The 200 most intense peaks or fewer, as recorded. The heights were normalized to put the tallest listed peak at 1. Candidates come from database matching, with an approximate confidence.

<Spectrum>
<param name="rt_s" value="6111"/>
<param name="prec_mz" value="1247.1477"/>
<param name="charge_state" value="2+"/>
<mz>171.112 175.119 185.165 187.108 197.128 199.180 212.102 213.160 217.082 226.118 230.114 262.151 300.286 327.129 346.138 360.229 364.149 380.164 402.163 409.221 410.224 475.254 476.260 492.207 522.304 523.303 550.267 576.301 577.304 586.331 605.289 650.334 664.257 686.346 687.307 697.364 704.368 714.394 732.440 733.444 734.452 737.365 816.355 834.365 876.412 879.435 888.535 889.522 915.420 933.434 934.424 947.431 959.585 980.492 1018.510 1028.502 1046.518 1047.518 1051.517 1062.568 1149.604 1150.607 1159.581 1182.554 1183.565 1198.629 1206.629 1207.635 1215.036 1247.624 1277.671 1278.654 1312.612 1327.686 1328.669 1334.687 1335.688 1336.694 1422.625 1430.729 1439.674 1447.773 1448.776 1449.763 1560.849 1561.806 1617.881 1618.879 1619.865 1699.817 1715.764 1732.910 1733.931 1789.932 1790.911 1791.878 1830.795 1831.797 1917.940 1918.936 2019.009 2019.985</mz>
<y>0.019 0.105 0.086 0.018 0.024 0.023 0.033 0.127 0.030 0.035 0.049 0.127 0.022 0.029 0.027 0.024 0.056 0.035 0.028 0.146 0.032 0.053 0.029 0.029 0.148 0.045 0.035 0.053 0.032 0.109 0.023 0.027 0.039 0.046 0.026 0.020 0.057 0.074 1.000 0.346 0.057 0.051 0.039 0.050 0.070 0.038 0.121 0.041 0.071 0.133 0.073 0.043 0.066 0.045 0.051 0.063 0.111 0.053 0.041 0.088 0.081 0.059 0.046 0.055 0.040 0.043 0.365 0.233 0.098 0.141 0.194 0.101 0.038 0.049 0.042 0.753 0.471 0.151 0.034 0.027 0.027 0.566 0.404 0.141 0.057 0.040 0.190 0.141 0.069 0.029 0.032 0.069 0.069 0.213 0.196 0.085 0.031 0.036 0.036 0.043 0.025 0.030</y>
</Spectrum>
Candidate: IVFDTQGDGILGAGSCAGVPILFSR
Confidence in the match: 99%
Runners-up: nothing close
Modified residues: none | Elemental formula: C111H177N29O34S | Matched intensity: 74% | Source protein: Nuclear pore complex protein Nup133 (Nup133, Q8R0G9) | Location: 441-465 | Taxon: Mus musculus | Measured neutral mass: 2492.281 Da
Fragment annotation: 175.119 = y_1, 262.151 = y_2, 409.221 = y_3, 522.304 = y_4, 732.440 = y_6, 888.535 = y_8, 1062.568 = y_10, 1149.604 = y_11, 1206.629 = y_12, 1277.671 = y_13, 1334.687 = y_14, 1447.773 = y_15, 1560.849 = y_16, 1617.881 = y_17, 1732.910 = y_18, 1789.932 = y_19, 213.160 = b_2, 360.229 = b_3, 475.254 = b_4, 576.301 = b_5, 704.368 = b_6, 876.412 = b_8, 933.434 = b_9, 1046.518 = b_10, 686.346 = b_6-H2O, 915.420 = b_9-H2O, 1028.502 = b_10-H2O, 185.165 = a_2, 171.112 = GI internal, 197.128 = VP internal, 212.102 = TQ-H2O internal, 217.082 = DT internal, 230.114 = TQ internal, 346.138 = FDT-H2O internal, 364.149 = FDT internal, 402.163 = DTQG internal, 492.207 = FDTQ internal, 410.224 = y_3 isotope, 476.260 = b_4 isotope, 523.303 = y_4 isotope, 577.304 = b_5 isotope, 733.444 = y_6 isotope, 734.452 = y_6 2nd isotope, 1047.518 = b_10 isotope, 1150.607 = y_11 isotope, 1207.635 = y_12 isotope, 1335.688 = y_14 isotope, 1336.694 = y_14 2nd isotope, 1448.776 = y_15 isotope, 1618.879 = y_17 isotope

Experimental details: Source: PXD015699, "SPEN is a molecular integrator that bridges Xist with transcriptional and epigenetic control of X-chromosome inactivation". The origin of the sample is Mus musculus. Conditions of this sample: material: nuclear extract; extract: GFP-trap immunoprecipitate. Proteolysis was carried out with trypsin. The measurements used Q Exactive HF-X as the mass spectrometer and HCD for fragmentation.